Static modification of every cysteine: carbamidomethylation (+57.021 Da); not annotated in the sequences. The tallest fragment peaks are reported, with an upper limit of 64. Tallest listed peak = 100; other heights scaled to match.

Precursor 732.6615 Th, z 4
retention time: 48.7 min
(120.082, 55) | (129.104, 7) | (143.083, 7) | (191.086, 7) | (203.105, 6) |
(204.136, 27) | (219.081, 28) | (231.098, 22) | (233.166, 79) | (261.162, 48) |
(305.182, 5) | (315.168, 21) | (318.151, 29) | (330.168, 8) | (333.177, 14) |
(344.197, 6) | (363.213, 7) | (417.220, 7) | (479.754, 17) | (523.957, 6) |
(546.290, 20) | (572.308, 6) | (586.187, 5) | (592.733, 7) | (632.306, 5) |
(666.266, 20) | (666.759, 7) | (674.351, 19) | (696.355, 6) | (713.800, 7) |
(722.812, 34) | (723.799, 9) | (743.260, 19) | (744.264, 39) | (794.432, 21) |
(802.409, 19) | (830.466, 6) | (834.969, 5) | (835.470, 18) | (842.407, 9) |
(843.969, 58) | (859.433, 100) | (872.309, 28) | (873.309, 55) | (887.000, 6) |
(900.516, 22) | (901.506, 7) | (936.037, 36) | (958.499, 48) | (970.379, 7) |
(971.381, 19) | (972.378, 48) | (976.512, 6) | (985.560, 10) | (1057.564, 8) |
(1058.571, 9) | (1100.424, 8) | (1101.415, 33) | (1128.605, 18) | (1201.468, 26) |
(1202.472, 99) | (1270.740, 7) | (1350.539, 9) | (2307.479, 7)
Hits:
1. SMVVSGAKGSKINISQVIAVVGQQNVEGK - 0.99
Modified residues: none; Elemental formula: C125H219N37O41S; Mass error: +8.8 ppm; Protein match: DNA-directed RNA polymerase II subunit RPB1 (POLR2A, P24928)
Fragment assignments: 129.10 -> y1-H2O, 191.09 -> a2, 204.14 -> y2, 219.08 -> b2, 315.17 -> y3-H2O, 318.15 -> b3, 333.18 -> y3, 344.20 -> internal SGAK, 417.22 -> b4, 479.75 -> y9^2, 546.29 -> y5, 632.31 -> b7, 674.35 -> y6, 794.43 -> b16^2, 802.41 -> y7, 834.97 -> y16^2, 842.41 -> y8-NH3, 843.97 -> b17^2, 859.43 -> y8, 900.52 -> b18^2, 936.04 -> b19^2, 958.50 -> y9, 985.56 -> b20^2, 1057.56 -> y10, 1058.57 -> y10 13C, 1128.61 -> y11

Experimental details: Species: Homo sapiens. Proteolysis: trypsin. These are HCD spectra.